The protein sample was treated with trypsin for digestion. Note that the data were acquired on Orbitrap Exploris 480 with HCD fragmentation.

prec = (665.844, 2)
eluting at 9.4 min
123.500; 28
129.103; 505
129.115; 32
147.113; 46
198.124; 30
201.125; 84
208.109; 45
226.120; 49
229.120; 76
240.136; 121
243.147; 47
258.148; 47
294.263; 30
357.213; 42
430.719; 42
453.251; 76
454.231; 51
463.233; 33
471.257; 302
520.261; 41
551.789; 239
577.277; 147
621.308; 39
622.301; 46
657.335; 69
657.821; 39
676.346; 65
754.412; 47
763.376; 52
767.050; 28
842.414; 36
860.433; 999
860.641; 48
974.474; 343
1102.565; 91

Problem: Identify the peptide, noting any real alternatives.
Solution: VEKNPSVGGNMAK
Certainty: secure

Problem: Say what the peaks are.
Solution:
* 129.10 = y1-18
* 147.11 = y1
* 201.13 = a2
* 229.12 = b2
* 243.15 = internal KN
* 357.21 = b3
* 430.72 = y9^2
* 453.25 = b4-18
* 454.23 = b4-17
* 463.23 = y4
* 471.26 = b4
* 520.26 = y5
* 551.79 = y11^2
* 577.28 = y6
* 657.34 = precursor-17^2
* 676.35 = y7
* 754.41 = b7
* 763.38 = y8
* 842.41 = y9-18
* 860.43 = y9
* 974.47 = y10
* 1102.57 = y11

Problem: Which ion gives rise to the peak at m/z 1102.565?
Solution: You are looking at y11 at m/z 1102.565, which corresponds to the last 11 residues (KNPSVGGNMAK), charge 1+.